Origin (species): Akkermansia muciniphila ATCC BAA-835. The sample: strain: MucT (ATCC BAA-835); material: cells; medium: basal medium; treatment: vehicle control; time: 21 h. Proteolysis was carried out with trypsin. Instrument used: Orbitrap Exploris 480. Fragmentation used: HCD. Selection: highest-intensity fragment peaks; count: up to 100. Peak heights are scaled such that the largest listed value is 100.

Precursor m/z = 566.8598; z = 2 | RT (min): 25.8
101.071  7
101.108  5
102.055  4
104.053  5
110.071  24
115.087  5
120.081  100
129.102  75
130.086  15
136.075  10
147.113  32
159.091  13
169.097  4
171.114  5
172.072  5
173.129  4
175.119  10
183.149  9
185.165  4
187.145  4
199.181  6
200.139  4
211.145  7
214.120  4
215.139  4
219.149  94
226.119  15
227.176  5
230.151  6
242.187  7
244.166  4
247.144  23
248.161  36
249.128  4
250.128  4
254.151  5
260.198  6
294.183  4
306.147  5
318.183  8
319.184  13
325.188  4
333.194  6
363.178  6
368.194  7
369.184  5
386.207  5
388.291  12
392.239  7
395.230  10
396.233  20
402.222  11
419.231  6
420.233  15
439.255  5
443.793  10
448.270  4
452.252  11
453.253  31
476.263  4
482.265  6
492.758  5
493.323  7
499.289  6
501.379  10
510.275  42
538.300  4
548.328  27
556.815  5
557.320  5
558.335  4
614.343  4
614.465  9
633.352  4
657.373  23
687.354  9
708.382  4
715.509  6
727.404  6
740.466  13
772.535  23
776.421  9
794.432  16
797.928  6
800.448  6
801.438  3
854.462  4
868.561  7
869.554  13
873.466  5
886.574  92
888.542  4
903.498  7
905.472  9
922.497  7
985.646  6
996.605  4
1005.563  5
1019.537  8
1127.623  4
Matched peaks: Imm-F = 120.081, a2 = 219.149, y8 = 886.574, y1-H2O = 129.102, y1 = 147.113, y7 = 772.535, b2 = 247.144, y1-NH3 = 130.086, y8-NH3 = 869.554, y3 = 388.291, y8++ = 443.793, y4 = 501.379, y5 = 614.465, y2-H2O = 242.187, y8-H2O = 868.561, y9++ = 493.323, a3 = 333.194, y9 = 985.646, b7-H2O = 727.404, y2 = 260.198, y6 = 715.509, NGTL internal = 386.207, Imm-K = 101.108, p-NH3++ = 558.335
Putative peptide: FVNGTLLKLK
Confidence in the match: confident, 99%
Alternatives: n/a
PTMs: none; Elemental formula: C54H93N13O13; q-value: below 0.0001; Source protein: Uncharacterized protein (Amuc_1144, B2UR85); Residues whose order the peaks leave open: none